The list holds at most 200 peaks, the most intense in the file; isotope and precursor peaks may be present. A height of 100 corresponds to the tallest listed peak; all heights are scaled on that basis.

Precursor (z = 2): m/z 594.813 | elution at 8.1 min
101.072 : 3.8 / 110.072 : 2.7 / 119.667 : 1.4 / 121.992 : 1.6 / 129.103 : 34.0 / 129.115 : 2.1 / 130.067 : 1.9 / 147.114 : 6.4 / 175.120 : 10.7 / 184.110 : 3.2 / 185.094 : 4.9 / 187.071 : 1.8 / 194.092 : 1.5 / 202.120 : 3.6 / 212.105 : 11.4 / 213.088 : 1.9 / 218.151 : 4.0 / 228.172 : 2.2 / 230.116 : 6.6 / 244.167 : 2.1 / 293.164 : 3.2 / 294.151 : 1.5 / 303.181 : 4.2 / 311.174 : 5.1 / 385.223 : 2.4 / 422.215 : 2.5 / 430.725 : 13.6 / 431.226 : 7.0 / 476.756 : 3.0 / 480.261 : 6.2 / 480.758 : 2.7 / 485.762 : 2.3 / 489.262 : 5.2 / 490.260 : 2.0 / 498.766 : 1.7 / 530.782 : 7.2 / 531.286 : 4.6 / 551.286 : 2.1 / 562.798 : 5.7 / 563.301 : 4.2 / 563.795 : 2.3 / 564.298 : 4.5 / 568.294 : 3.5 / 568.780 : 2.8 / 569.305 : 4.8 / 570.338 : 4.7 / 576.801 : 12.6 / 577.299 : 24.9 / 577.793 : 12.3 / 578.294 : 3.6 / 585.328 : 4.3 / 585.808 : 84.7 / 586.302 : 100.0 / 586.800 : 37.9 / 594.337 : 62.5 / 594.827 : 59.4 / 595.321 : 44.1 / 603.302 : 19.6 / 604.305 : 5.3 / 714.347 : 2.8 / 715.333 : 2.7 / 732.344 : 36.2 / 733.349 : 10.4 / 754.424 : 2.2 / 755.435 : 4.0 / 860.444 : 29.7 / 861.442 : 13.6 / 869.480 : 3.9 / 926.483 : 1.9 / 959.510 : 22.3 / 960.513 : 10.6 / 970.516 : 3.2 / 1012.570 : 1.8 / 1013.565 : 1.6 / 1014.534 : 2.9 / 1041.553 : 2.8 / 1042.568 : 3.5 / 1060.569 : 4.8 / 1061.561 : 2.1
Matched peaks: 175.120 y1 +R | 303.181 y2 +Q | 489.262 y3 +W | 603.302 y4 +N | 732.344 y5 +E | 860.444 y6 +K | 430.725 y6++ | 959.510 y7 +V | 480.261 y7++ | 1060.569 y8 +T | 530.782 y8++ | 230.116 b2 +QT | 714.347 y5-H2O | 715.333 y5-NH3 | 422.215 y6-NH3++ | 1042.568 y8-H2O | 212.105 b2-H2O | 213.088 b2-NH3 | 311.174 b3-H2O | 569.305 b5-NH3 | 101.072 a1 | 202.120 a2 | 585.808 precursor-H2O++ | 586.302 precursor-NH3++ | 228.172 int(VK) | 129.115 immonium R | 431.226 y6++ iso1 | 480.758 y7++ iso1 | 531.286 y8++ iso1 | 586.800 precursor-NH3++ iso1 | 604.305 y4 iso1 | 733.349 y5 iso1 | 861.442 y6 iso1 | 960.513 y7 iso1
Leading candidate: QTVKENWQR
Estimated probability: 99%
Theoretical neutral mass: 1187.6047 Da; Backbone bonds with an ion: 8 of 8; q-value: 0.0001; Taxon: Acididesulfobacillus acetoxydans

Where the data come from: The specimen is from Acididesulfobacillus acetoxydans. Recorded for this sample: strain: DSM 29876; material: cells; medium: anoxic basal medium with glycerol and yeast extract; time: mid-exponential phase; treatment: sulfate as electron acceptor (20 mM sulfate). Digestion: trypsin. Instrument and fragmentation method: Orbitrap Exploris 480, HCD.